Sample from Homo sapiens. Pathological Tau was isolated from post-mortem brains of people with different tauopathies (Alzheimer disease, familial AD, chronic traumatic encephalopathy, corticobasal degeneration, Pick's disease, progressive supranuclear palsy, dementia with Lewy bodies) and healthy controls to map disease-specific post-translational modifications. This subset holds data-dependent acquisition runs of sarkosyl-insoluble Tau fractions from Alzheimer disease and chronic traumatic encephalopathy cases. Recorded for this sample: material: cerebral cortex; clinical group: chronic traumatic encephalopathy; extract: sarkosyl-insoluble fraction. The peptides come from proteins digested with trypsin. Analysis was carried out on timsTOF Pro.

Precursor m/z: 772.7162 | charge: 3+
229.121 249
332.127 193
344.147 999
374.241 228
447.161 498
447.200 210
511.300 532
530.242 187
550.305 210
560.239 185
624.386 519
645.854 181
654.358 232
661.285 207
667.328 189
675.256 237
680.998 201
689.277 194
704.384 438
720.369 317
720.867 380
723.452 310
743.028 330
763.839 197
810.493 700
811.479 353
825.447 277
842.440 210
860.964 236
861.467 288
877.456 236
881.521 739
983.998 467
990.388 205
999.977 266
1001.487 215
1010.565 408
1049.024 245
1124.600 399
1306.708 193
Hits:
1) VEDM(ox)AELTC(pam)LNEASVLHNLK, probability 99%
Molecular formula: C97H162N26O35S2
Theoretical neutral mass: 2315.1137 Da
Mass error: +5.6 ppm
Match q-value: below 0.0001
Precursor neutral mass: 2315.127 Da
Marked peaks: [(229.121, "b2"), (344.147, "b3"), (374.241, "y3"), (511.300, "y4"), (624.386, "y5"), (723.452, "y6"), (810.493, "y7"), (881.521, "y8"), (1010.565, "y9"), (1124.600, "y10")]